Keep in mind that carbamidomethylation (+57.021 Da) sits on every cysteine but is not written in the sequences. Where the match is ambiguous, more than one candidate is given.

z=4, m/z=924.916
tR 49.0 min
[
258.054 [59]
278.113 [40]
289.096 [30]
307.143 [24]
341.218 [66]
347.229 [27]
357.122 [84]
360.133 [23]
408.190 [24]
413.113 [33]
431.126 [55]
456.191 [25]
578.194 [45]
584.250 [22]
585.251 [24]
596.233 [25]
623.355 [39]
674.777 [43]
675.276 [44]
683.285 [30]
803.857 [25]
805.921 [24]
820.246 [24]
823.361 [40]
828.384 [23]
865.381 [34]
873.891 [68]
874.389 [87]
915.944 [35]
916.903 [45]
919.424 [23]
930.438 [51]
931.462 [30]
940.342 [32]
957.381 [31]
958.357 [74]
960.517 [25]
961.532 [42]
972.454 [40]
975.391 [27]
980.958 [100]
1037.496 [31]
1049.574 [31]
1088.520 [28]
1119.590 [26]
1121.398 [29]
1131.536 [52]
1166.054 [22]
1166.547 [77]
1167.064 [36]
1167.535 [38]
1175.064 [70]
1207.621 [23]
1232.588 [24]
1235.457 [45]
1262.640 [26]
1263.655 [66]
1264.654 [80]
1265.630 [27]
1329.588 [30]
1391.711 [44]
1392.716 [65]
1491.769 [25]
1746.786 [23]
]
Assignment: TPQN[Ammonia-loss]SADCTYNLSSTLTLTSTQYNSHKEYTCK, probability 0.15; or TPQNSADCTYN[Ammonia-loss]LSSTLTLTSTQYNSHKEYTCK, probability 0.10; or TPQ[Ammonia-loss]NSADCTYNLSSTLTLTSTQYNSHKEYTCK, probability 0.10; or something unlisted, probability 0.65
The site of the modification is ambiguous.
Observed mass: 3695.635 Da
Peak annotations under the best match: y16^2+ at 980.958 | y14^2+ isotope at 874.389 | b9 at 958.357 | y20^2+ at 1175.064 | y14^2+ at 873.891 | y19^2+ at 1131.536 | y15^2+ at 930.438 | b11 at 1235.457 | y13^2+ at 823.361 | y16-NH3^2+ at 972.454 | y14-NH3^2+ at 865.381 | b9-H2O at 940.342 | y17^2+ at 1037.496 | y10 at 1329.588 | int. PQN[Ammonia-loss]SAD at 596.233 | y3 at 408.190 | y2 at 307.143 | y14 at 1746.786 | y6 at 828.384 | y20-H2O^2+ at 1166.054

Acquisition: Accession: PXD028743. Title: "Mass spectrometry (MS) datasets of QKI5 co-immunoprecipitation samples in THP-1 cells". This sample is of Homo sapiens origin. Digest: trypsin. For these measurements the instrument was Q Exactive and fragmentation was done by HCD.